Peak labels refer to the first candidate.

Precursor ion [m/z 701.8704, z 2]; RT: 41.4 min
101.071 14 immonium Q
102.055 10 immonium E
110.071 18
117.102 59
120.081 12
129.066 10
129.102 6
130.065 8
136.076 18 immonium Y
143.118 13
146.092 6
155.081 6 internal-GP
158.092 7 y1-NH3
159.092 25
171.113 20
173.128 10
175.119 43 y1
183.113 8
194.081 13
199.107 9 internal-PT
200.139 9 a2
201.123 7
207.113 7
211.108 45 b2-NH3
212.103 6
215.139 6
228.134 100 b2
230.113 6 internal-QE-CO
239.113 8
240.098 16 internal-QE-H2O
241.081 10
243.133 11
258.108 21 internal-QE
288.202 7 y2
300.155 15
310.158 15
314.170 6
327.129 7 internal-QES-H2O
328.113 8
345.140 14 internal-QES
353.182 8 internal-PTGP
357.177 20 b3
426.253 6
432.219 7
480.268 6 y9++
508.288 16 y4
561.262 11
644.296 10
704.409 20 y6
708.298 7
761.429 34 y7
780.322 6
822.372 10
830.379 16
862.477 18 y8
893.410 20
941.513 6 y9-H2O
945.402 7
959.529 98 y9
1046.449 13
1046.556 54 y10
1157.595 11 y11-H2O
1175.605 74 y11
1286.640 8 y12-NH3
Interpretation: VQESPTGPVGYIR
Confidence: almost certain
Elemental formula: C62H99N17O20; Calculated monoisotopic mass: 1401.7252 Da; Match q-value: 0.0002; Protein: Carboxyl-terminal-processing protease (Synpcc7942_0712, Q31QC5); Species: Synechococcus elongatus
Probably co-isolated: IGEVHDGNAVTDWM[Oxidation]EQER (3+), giving 171.113 b2 | 300.155 b3 | 432.219 y3 | 561.262 y4 | 708.298 y5 | 822.372 b8 | 893.410 b9

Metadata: Biological source: Synechococcus elongatus PCC 7942 = FACHB-805. The sample: strain: PCC 7942; material: isolated thylakoid membranes; genotype: wild type; medium: BG11; treatment: growth light (40 µmol photons m-2 s-1); time: 14 days. Peptides were generated by digestion with trypsin. The instrument used was Q Exactive.